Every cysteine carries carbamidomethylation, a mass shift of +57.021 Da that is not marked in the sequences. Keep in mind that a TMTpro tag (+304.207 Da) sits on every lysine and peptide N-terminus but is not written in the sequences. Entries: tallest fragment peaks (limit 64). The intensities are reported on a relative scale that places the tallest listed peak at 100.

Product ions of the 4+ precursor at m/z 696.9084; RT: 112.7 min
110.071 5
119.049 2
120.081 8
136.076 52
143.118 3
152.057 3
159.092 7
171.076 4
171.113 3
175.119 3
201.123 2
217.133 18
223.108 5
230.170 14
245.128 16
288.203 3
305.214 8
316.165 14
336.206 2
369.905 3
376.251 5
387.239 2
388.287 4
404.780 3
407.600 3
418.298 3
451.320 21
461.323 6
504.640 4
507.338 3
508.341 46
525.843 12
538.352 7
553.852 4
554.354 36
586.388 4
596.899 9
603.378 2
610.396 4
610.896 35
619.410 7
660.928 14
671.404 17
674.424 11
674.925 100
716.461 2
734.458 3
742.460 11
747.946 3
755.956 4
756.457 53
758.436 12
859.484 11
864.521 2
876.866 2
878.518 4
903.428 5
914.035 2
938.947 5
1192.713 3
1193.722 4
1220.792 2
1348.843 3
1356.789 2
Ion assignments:
m/z 451.32: y1
m/z 508.34: y2
m/z 671.40: y3
m/z 336.21: y3(2+)
m/z 758.44: y4
m/z 859.48: y5
m/z 404.78: b2(2+)
m/z 461.32: b3(2+)
m/z 525.84: b4(2+)
m/z 554.35: b5(2+)
m/z 1220.79: b6
m/z 610.90: b6(2+)
m/z 1348.84: b7
m/z 674.93: b7(2+)
m/z 756.46: b8(2+)
m/z 878.52: b10(2+)
m/z 914.04: b11(2+)
m/z 747.95: b8-NH3(2+)
m/z 143.12: GL-CO internal
m/z 171.11: GL internal
m/z 201.12: VT internal
m/z 217.13: PF-CO internal
m/z 245.13: PF internal
m/z 316.17: PFA internal
m/z 120.08: Imm-F
m/z 136.08: Imm-Y
m/z 305.21: whole tag
Possible peptides:
1. KALEGLQYPFAVTSYGK: 0.98
Modified residues: only the fixed ones | Calculated monoisotopic mass: 2783.6043 Da | Matched intensity: 73% | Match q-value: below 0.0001 | Taxon: Homo sapiens | Precursor neutral mass: 2783.604 Da | Residues the ladder does not order: K1-A2, P9-F10

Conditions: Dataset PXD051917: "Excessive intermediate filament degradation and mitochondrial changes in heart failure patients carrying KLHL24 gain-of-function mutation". Organism(s): Homo sapiens. The digest was prepared with trypsin. Fragment spectra were generated by HCD and measured on Orbitrap Exploris 480.